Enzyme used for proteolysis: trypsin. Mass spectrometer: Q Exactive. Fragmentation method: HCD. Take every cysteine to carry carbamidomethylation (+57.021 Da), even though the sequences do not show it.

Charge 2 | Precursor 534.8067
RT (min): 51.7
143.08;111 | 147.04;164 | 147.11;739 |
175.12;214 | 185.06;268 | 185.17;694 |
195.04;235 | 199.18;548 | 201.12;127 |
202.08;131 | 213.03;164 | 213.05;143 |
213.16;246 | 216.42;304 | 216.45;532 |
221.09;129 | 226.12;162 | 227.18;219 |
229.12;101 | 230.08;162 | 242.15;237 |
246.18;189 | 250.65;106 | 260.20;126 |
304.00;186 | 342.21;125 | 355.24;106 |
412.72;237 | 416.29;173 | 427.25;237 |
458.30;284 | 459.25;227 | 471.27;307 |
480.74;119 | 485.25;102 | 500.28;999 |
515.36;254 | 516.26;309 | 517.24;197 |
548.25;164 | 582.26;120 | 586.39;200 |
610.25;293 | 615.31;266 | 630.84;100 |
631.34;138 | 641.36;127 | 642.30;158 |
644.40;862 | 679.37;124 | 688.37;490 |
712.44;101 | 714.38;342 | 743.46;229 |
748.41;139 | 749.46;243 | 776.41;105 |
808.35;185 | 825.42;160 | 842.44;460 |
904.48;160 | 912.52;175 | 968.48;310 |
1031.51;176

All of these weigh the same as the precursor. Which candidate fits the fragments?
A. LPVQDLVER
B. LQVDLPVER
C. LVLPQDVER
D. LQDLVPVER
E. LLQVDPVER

The answer is E, LLQVDPVER.

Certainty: near certain, 98%
What each peak is: 175.12: y1, 500.28: y4, 250.65: y4(2+), 615.31: y5, 714.38: y6, 842.44: y7, 227.18: b2, 355.24: b3, 825.42: y7-17, 412.72: y7-18(2+), 199.18: a2
Probable co-eluting peptide: DNPQTHYYAVAVVK (3+), giving 147.11: y1, 230.08: b2, 246.18: y2, 416.29: y4, 515.36: y5, 586.39: y6, 749.46: y7, 912.52: y8